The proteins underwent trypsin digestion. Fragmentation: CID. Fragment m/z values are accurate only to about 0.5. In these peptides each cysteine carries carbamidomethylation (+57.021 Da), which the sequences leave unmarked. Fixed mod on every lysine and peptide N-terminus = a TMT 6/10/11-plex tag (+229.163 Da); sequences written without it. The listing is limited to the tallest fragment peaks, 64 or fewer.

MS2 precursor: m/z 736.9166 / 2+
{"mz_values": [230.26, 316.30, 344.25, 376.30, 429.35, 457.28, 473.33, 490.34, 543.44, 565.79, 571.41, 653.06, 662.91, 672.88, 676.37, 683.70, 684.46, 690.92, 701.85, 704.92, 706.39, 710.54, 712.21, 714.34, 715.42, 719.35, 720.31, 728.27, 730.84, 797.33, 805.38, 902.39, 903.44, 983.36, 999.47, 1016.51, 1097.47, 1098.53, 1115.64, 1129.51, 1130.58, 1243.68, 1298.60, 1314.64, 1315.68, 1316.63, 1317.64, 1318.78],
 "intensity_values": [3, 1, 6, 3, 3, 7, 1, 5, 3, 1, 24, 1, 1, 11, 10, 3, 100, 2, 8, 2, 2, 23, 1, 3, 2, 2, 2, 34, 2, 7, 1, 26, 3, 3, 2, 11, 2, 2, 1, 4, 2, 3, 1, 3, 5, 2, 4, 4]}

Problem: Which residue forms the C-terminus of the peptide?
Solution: K (lysine).

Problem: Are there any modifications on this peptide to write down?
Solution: No, nothing to report.

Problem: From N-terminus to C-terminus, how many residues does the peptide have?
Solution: 8 residues.

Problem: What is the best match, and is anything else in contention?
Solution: NLNPEWNK
Probability: 99%
Close rivals: none

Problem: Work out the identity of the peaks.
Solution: 728.27 -> precursor-H2O^2, 902.39 -> y5, 571.41 -> b3, 1016.51 -> y6, 676.37 -> y3, 457.28 -> b2, 797.33 -> b5, 344.25 -> b1, 490.34 -> y2, 1129.51 -> y7, 376.30 -> y1, 429.35 -> a2, 903.44 -> y5 13C, 543.44 -> a3, 983.36 -> b6, 1097.47 -> b7, 1098.53 -> b7 13C, 1130.58 -> y7 13C